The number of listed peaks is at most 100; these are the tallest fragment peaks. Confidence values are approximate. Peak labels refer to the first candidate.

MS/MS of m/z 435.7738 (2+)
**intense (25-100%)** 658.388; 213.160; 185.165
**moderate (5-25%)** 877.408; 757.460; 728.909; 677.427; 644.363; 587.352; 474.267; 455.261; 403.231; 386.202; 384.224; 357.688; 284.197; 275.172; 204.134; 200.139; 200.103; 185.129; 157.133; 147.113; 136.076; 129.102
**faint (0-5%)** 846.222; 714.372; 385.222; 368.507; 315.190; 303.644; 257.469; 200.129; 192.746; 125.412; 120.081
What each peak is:
  147.11 y1 +K
  204.13 y2 +G
  275.17 y3 +A
  403.23 y4 +Q
  474.27 y5 +A
  587.35 y6 +L
  658.39 y7 +A
  757.46 y8 +V
  213.16 b2 +LV
  284.20 b3 +A
  129.10 y1-18
  385.22 y4-18
  386.20 y4-17
  185.17 a2
  157.13 internal-AL-28
  185.13 internal-AL
  200.10 internal-AQ
  384.22 internal-ALAQ
Putative peptide: LVALAQAGK
Certainty: confident, 99%
Elemental formula: C39H71N11O11; Monoisotopic mass: 869.5335 Da; Cleavages seen: 8 of 8; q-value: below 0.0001; Source protein: Epidermal growth factor receptor substrate 15-like 1 (LOC113501223, A0A7E5WBN4); Residues: 78-86; Observed mass: 869.533 Da

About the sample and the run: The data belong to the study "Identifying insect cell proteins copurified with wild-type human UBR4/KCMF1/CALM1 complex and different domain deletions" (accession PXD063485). The sample analysed here came from Trichoplusia ni. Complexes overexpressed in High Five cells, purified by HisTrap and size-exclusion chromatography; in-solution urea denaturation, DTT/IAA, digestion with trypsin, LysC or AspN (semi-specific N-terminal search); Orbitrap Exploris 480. Recorded for this sample: strain: High Five cells; material: purified recombinant human UBR4/KCMF1/CALM1 complex with copurified insect proteins; extract: HisTrap affinity and size-exclusion purification. enzyme=trypsin. The measurements used Orbitrap Exploris 480 as the mass spectrometer and HCD for fragmentation.